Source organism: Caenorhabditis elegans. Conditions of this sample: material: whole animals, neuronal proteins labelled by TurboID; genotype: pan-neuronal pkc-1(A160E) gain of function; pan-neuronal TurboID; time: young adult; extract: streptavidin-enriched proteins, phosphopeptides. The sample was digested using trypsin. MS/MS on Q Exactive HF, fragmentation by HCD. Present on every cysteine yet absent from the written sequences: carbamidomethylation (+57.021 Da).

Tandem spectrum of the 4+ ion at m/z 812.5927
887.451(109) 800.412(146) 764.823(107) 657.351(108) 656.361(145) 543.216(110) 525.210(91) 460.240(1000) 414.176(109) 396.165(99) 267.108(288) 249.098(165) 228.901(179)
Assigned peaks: 460.240 y4; 267.108 b2; 249.098 b2-H2O; 800.412 y8; 656.361 y6; 543.216 b4; 414.176 b3; 887.451 y9; 396.165 b3-H2O; 525.210 b4-H2O
Leading candidate: EHFEPEDDHSHVVGSQEYS[Phospho]ASGSPVPSEK
How sure: very low
Next best: EHFEPEDDHS[Phospho]HVVGSQEYSASGSPVPSEK [very low]; EHFEPEDDHSHVVGS[Phospho]QEYSASGSPVPSEK [very low]; EHFEPEDDHSHVVGSQEY[Phospho]SASGSPVPSEK [very low]
The site of the modification is ambiguous.
Protein match: AO13 ankyrin (unc-44, Q17343)
Precursor neutral mass: 3246.342 Da